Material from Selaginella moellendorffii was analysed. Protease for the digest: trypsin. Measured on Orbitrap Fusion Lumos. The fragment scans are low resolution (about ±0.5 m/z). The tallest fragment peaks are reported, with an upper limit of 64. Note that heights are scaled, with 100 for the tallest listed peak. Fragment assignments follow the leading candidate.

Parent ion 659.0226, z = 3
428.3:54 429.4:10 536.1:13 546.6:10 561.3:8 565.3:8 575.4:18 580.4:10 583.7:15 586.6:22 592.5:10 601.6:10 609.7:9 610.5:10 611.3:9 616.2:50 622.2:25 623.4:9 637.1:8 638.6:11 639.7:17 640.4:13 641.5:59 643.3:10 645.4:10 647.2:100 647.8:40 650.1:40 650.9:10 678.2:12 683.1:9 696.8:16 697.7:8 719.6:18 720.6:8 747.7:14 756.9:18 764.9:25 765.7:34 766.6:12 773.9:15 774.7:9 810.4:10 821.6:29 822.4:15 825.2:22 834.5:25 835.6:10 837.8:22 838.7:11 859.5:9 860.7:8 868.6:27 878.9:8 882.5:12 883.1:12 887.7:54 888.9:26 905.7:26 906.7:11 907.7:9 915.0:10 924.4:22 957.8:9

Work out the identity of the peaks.
y4 428.3 | y4 iso1 429.4 | b10++ 536.1 | y5 575.4 | y11++ or b6 583.7 | y7 719.6 | y7 iso1 720.6 | b15-H2O++ 765.7 | y8 834.5 | y8 iso1 835.6 | y16++ 837.8 | y9 905.7 | y9 iso1 906.7 | b9 957.8

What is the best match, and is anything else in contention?
VTTPLALNFLADGSFPPSK (confident)

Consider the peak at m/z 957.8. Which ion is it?
Identity of m/z 957.8: b9 - the first 9 residues (VTTPLALNF), charge 1+.